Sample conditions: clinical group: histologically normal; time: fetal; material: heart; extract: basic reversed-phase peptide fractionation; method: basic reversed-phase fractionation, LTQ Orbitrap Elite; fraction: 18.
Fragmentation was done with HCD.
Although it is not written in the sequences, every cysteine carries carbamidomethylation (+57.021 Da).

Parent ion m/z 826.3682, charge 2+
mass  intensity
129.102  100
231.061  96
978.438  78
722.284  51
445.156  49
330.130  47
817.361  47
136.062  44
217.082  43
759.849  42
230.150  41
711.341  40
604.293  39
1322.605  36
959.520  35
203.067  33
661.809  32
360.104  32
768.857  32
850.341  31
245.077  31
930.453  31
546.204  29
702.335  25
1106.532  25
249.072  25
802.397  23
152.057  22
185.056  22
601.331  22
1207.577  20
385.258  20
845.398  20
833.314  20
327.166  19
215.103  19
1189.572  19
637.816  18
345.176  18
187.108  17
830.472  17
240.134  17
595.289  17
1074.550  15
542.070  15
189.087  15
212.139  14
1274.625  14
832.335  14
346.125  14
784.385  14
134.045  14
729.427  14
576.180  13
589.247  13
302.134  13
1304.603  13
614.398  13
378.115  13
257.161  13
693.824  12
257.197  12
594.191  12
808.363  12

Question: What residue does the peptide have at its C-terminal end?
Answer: D (aspartate).

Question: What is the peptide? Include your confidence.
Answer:
- DDVDTKKQKTDEDD [99%]

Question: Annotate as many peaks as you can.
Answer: {"134.045": "y1", "249.072": "y2", "378.115": "y3", "594.191": "y5", "722.284": "y6", "850.341": "y7", "978.438": "y8", "1106.532": "y9", "1207.577": "y10", "604.293": "y10++", "1322.605": "y11", "661.809": "y11++", "711.341": "y12++", "768.857": "y13++", "231.061": "b2", "330.130": "b3", "445.156": "b4", "546.204": "b5", "802.397": "b7", "930.453": "b8", "1274.625": "b11", "637.816": "b11++", "702.335": "b12++", "759.849": "b13++", "360.104": "y3-H2O", "576.180": "y5-H2O", "832.335": "y7-H2O", "833.314": "y7-NH3", "1189.572": "y10-H2O", "595.289": "y10-H2O++", "1304.603": "y11-H2O", "784.385": "b7-H2O", "693.824": "b12-NH3++", "203.067": "a2", "302.134": "a3", "817.361": "precursor-H2O++", "187.108": "internal-DV-CO", "189.087": "internal-DT-CO", "212.139": "internal-TK-H2O", "215.103": "internal-DV", "217.082": "internal-DT", "230.150": "internal-TK", "245.077": "internal-DE", "257.161": "internal-KQ", "257.197": "internal-KK", "327.166": "internal-DTK-H2O", "345.176": "internal-DTK", "346.125": "internal-TDE", "385.258": "internal-KKQ"}

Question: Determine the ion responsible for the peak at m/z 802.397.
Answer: The peak at m/z 802.397 is the ion b7, which here means the first 7 residues (DDVDTKK), charge 1+.

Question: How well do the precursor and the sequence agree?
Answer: The mass error is -0.1 ppm, as the calculated m/z is 826.3683.

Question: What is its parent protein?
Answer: Prothymosin alpha (PTMA, P06454), residues 98 to 111.

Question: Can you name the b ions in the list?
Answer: b2, b3, b4, b5, b7, b8, b11, b12 and b13.